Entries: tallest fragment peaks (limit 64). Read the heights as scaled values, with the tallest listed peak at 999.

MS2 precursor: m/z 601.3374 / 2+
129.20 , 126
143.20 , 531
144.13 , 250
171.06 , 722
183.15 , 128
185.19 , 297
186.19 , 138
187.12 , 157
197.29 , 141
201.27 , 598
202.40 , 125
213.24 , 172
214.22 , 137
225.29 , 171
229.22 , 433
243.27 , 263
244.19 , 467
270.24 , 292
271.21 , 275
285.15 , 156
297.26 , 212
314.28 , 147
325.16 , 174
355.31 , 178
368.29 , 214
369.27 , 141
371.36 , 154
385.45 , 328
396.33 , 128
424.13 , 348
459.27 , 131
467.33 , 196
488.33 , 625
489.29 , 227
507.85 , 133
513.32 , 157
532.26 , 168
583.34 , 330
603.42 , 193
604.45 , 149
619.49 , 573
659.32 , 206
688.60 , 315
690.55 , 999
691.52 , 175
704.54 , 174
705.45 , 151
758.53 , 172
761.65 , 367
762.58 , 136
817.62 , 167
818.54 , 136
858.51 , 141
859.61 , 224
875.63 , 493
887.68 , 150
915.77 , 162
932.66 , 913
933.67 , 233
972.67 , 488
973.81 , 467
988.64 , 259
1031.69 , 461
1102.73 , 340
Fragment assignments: y3 (385.45), y5 (619.49), y6 (690.55), y7 (761.65), y8 (875.63), y9 (932.66), y10 (1031.69), y11 (1102.73), b3 (270.24), b7 (583.34), b9 (817.62), a2 (143.20), y6 isotope (691.52), y7 isotope (762.58), y9 isotope (933.67)
Proposed sequence: VAVGNAASFPLR
Estimated confidence: 0.99
Not ruled out: nothing close
PTMs: none
Calculated monoisotopic mass: 1200.6615 Da
Precursor error: -1.0 ppm
Stretches of unproven order: S8-F9, P10-R12

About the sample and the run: The material is from Deinococcus radiodurans R1 = ATCC 13939 = DSM 20539. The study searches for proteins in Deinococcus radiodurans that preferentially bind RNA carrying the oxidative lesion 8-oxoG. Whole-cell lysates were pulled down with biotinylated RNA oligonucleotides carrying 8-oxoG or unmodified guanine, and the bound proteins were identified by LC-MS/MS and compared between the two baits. The sample: strain: R1 (ATCC 13939); material: whole-cell lysate; genotype: wild type; treatment: 8-oxoG-modified RNA bait; medium: TGY; time: harvested at OD600 0.8; extract: RNA affinity pull-down eluate. Proteolytic enzyme: trypsin. Note that fragmentation was by HCD. The fragment scans are low resolution (about ±0.5 m/z).